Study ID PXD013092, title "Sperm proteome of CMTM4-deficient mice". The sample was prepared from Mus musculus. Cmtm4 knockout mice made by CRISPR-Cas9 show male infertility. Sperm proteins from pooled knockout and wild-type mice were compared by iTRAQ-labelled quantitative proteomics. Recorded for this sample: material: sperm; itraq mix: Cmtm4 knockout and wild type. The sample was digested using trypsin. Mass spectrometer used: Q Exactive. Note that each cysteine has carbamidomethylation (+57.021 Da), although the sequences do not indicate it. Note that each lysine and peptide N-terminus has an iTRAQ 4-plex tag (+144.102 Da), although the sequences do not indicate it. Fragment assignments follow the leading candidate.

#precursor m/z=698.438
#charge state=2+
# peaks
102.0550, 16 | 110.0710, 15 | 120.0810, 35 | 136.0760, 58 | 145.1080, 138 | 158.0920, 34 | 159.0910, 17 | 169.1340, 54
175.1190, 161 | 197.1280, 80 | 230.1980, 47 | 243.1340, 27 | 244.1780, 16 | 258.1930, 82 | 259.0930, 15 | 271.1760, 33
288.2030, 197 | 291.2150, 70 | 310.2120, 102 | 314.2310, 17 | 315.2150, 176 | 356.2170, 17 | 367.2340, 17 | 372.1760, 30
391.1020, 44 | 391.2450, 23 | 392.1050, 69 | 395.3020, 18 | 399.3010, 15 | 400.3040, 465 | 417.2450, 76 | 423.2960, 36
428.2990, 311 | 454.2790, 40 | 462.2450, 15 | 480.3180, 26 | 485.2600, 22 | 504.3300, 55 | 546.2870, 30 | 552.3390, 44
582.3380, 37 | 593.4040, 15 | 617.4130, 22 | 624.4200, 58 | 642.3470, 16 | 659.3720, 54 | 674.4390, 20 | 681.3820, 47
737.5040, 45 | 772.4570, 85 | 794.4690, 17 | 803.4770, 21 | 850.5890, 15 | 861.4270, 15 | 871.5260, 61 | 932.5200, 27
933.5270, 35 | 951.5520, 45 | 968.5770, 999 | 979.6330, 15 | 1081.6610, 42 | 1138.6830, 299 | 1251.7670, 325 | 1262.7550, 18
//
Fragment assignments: 175.12 y1+ +R, 288.20 y2+ +L, 417.25 y3+ +E, 546.29 y4+ +E, 659.37 y5+ +L, 772.46 y6+ +L, 871.53 y7+ +V, 968.58 y8+ +P, 1081.66 y9+ +L, 1138.68 y10+ +G, 258.19 b1+ +L, 315.22 b2+ +G, 428.30 b3+ +L, 624.42 b5+ +PV, 737.50 b6+ +L, 850.59 b7+ +L, 979.63 b8+ +E, 158.09 y1-NH3+, 271.18 y2-NH3+, 642.35 y5-NH3+, 951.55 y8-NH3+, 230.20 a1+, 400.30 a3+, 169.13 PV-CO internal, 197.13 PV internal, 243.13 LE internal, 259.09 EE internal, 310.21 LPV internal, 356.22 LLE internal, 367.23 GLPV internal, 372.18 LEE internal, 423.30 LPVL internal, 485.26 LLEE internal, 552.34 PVLLE internal, 681.38 PVLLEE internal, 102.06 imm E, 145.11 intact tag
Peptide matches:
* LGLPVLLEELR - firm, 99%
Modified residues: only the fixed ones | Intensity explained: 79% | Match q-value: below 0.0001 | From protein: Dynein, axonemal, heavy chain 6 (Dnah6, E9Q0B6)